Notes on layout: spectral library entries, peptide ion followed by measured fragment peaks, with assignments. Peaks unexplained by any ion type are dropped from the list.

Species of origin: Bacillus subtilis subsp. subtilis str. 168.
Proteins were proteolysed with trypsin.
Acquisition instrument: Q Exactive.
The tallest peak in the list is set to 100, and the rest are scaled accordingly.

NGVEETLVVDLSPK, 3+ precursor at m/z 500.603
129.102 = 73 y1-H2O+
147.113 = 40 y1+
244.166 = 100 y2+
271.138 = 25 b3+
314.208 = 67 int TLV
331.197 = 45 y3+
444.283 = 27 y4+
658.374 = 87 y6+
757.436 = 64 y7+
Est. probability: 0.99

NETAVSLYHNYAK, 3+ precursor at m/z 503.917
102.056 = 14 E immonium
110.072 = 19 H immonium
129.103 = 43 y1-H2O+
130.087 = 16 y1-NH3+
136.077 = 20 Y immonium
147.113 = 54 y1+
200.141 = 13 y2-H2O+
201.124 = 30 y2-NH3+
216.099 = 17 a2+
218.151 = 100 y2+
219.151 = 7 y2+ M+1
226.084 = 12 b2-H2O+
244.094 = 5 b2+
495.262 = 5 y4+
498.253 = 19 y8++
632.320 = 8 y5+
778.355 = 7 y6-NH3+
795.383 = 14 y6+
995.504 = 14 y8+
Est. probability: 0.99

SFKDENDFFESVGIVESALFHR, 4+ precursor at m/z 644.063
102.056 = 5 E immonium
120.081 = 100 F immonium
143.118 = 8 int GI-CO
159.113 = 6 int SV-CO
171.113 = 5 int GI
175.120 = 7 y1+
187.108 = 4 int SV
199.073 = 3 int ES-H2O
201.123 = 3 int VE-CO
207.113 = 13 a2+
217.081 = 1 int ES
229.118 = 2 int VE
235.109 = 4 b2+
244.129 = 6 int KD
249.123 = 4 int FE-CO
270.181 = 4 int VGI
277.120 = 6 int FE
312.180 = 4 y2+
355.163 = 4 int KDE-H2O
373.172 = 3 int KDE
418.676 = 4 b7++
459.248 = 6 y3+
572.331 = 2 y4+
607.273 = 3 b5+
614.338 = 1 y11++
713.381 = 2 y6-NH3+
730.401 = 14 y6+
836.343 = 18 b7+
859.443 = 19 y7+
958.509 = 37 y8+
983.417 = 6 b8+
1071.602 = 2 y9+
1128.615 = 10 y10+
1314.719 = 8 y12+
Est. probability: 0.99

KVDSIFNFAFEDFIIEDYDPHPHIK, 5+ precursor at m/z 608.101
102.056 = 7 E immonium
110.072 = 3 H immonium
120.081 = 100 F immonium
129.102 = 10 y1-H2O+
130.087 = 3 y1-NH3+
136.076 = 12 Y immonium
147.113 = 8 y1+
173.129 = 4 int SI-CO
191.118 = 7 int FA-CO
201.124 = 3 int SI
215.140 = 7 int IE-CO
217.081 = 2 int ED-CO
219.113 = 4 int FA
234.126 = 2 int FN-CO
243.134 = 11 int IE
245.077 = 3 int ED
249.125 = 4 int FE-CO
260.198 = 4 y2+
262.119 = 5 int FN
277.119 = 4 int FE
279.097 = 3 int DY
343.199 = 2 b3+
358.163 = 3 int IED
392.146 = 10 int FED
397.259 = 2 y3+
494.310 = 20 y4+
525.311 = 2 b5-H2O+
543.314 = 3 b5+
561.270 = 4 y9++
690.380 = 3 b6+
728.422 = 37 y6+
951.489 = 2 b8+
1006.500 = 2 y8+
1022.531 = 5 b9+
1232.573 = 5 y10-H2O+
1250.581 = 12 y10+
1363.667 = 12 y11+
1413.685 = 2 b12+
Est. probability: 0.99